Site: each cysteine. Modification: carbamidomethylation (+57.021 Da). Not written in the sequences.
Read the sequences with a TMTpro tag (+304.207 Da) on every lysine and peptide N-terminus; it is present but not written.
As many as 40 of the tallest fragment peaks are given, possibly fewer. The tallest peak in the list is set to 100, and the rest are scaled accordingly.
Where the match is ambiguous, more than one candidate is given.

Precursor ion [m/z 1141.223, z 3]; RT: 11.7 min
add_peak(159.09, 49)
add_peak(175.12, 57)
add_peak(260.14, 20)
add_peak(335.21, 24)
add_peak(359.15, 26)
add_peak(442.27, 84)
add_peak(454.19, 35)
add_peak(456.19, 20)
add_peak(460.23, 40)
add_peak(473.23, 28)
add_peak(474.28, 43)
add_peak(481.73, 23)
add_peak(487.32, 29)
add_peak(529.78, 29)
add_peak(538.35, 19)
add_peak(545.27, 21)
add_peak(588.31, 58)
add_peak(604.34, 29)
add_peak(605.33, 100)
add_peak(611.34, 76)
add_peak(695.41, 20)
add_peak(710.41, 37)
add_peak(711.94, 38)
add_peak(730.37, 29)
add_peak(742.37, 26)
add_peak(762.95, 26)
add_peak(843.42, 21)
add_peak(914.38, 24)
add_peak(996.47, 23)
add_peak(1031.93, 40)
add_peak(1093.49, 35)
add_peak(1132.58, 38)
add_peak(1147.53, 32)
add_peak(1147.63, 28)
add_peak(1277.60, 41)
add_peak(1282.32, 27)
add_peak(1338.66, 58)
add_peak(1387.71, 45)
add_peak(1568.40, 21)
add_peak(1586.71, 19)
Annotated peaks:
y_1 +R 175.12
y_3 +LW 474.28
y_4 +H 611.34
y_5 +V 710.41
y_11 1338.66
b_1 +H 442.27
b_2 +Y 605.33
b_7++ 588.31
b_5-H2O++ 473.23
b_6-H2O++ 529.78
imm. W 159.09
Assignment: HYPCTLVGTWNTWYGEQDQAVHLWR - fairly high
Formula: C151[13C]7H222N40[15N]2O42S; Theoretical neutral mass: 3420.6423 Da; Intensity explained: 43%; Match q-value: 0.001

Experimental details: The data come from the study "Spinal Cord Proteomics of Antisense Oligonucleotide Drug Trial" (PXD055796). Source organism: Homo sapiens. Conditions of this sample: run type: fraction series; material: spinal cord tissue; extract: high-pH reversed-phase peptide fraction; fraction: 05. Protease used: trypsin. MS2 spectra: HCD, acquired on Orbitrap Astral.